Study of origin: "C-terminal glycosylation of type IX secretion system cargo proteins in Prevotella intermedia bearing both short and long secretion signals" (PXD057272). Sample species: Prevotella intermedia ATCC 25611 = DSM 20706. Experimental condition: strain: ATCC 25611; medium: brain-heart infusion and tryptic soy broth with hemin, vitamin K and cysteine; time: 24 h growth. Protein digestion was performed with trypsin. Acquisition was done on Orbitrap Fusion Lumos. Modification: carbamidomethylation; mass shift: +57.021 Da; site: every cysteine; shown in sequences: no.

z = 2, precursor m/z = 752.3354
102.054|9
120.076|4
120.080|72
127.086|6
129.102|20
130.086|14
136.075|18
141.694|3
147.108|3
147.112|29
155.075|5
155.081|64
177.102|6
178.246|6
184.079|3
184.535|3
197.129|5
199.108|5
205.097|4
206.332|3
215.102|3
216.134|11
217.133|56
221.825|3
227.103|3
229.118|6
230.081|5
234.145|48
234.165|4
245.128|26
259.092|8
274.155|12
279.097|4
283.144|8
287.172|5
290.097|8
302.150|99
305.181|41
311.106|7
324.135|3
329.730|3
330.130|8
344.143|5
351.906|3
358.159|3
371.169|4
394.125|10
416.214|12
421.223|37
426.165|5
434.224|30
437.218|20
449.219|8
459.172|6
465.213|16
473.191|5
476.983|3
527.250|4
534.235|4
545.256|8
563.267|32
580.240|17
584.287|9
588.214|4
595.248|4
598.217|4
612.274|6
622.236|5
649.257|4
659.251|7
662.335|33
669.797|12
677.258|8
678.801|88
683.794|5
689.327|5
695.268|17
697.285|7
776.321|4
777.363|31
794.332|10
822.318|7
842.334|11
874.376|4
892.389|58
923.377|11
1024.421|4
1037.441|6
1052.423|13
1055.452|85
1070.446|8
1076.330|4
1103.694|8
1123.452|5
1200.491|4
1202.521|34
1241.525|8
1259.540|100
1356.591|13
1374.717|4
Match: FPGFYDDVEEASK [almost certain]
PTMs: none
Theoretical neutral mass: 1502.6565 Da
Precursor mass error: -0.2 ppm
Bond coverage: 12 of 12
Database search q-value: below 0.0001
Order taken from the database: none
Matched peaks: y1 147.112 | y2 234.145 | y3 305.181 | y4 434.224 | y5 563.267 | y6 662.335 | y7 777.363 | y8 892.389 | y9 1055.452 | y10 1202.521 | y11 1259.540 | y12 1356.591 | y12++ 678.801 | b2 245.128 | b3 302.150 | b4 449.219 | b7 842.334 | b9 1070.446 | y1-H2O 129.102 | y1-NH3 130.086 | y2-H2O 216.134 | y3-H2O 287.172 | y4-H2O 416.214 | y5-H2O 545.256 | y8-H2O 874.376 | y9-H2O 1037.441 | y11-H2O 1241.525 | y12-H2O++ 669.797 | a2 217.133 | a3 274.155 | a4 421.223 | PG-CO internal 127.086 | PG internal 155.081 | GF-CO internal 177.102 | GF internal 205.097 | DV internal 215.102 | VE internal 229.118 | EE internal 259.092 | YD internal 279.097 | DDV internal 330.130 | DVE internal 344.143 | VEE internal 358.159 | YDD internal 394.125 | FYD internal 426.165 | DDVE internal 459.172 | PGFY internal 465.213 | DVEE internal 473.191 | PGFYD internal 580.240 | PGFYDD internal 695.268 | imm. E 102.054 | imm. F 120.080 | imm. Y 136.075